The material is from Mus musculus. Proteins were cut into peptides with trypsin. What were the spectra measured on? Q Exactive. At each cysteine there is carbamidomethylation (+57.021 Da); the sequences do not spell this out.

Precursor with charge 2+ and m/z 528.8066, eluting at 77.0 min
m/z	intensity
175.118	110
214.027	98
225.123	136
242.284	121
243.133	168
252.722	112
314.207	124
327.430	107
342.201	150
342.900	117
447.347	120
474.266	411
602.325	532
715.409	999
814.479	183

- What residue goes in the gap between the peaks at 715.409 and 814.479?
  Subtraction gives 99.070, which matches the residue mass of valine (V) (99.068).

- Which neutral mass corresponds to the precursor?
  First m/z − 1.00728, then × 2: 1055.599 Da.

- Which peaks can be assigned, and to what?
  y1	175.118
b2-H2O	225.123
b2	243.133
a3	314.207
b3	342.201
y5	602.325
y6	715.409
y7	814.479

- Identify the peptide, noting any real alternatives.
  LEVLEAVQR
ID confidence: near certain

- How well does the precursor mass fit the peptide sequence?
  The expected m/z is 528.8060, making the error +1.1 ppm.